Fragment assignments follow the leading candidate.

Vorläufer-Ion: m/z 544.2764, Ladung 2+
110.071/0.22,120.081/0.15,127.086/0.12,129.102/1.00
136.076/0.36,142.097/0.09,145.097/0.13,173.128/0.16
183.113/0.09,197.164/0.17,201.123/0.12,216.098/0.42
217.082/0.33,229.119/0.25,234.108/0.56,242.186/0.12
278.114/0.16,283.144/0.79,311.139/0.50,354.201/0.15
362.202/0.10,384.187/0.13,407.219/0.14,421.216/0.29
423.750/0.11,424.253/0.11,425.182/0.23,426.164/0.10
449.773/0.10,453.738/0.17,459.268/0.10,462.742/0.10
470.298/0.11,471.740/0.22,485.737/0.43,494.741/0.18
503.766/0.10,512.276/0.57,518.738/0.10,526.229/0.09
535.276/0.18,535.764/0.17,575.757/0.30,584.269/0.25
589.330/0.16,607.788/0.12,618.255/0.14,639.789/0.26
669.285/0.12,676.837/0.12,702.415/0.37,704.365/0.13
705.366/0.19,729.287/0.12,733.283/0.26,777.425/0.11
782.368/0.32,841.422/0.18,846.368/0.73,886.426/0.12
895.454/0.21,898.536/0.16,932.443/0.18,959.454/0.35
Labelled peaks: [(110.071, "imm H"), (229.119, "y2-H2O"), (242.186, "b2"), (384.187, "y3"), (421.216, "b7^2"), (470.298, "b4"), (485.737, "b8^2"), (512.276, "p-CH4SO^2"), (535.276, "p-H2O^2"), (535.764, "p-NH3^2"), (618.255, "y5"), (669.285, "y6-CH4SO"), (704.365, "b6"), (733.283, "y6"), (777.425, "b7-CH4SO"), (782.368, "y7-CH4SO"), (841.422, "b7"), (846.368, "y7"), (895.454, "y8-CH4SO"), (959.454, "y8")]
Sequences that fit:
#1 KLLDSM(ox)HEV (prob. 90%)
Modified residues: oxidation on M6 | Theoretical neutral mass: 1086.5379 Da | Error: +0.3 ppm | Explained intensity: 34% | Cleavages seen: 7 of 8 | Neutral mass: 1086.538 Da | Order not shown by the fragments: S5-M6

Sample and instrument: Organism: Homo sapiens. No protease was used to prepare these peptides. The spectra come from Orbitrap Fusion Lumos, and fragmentation was by HCD.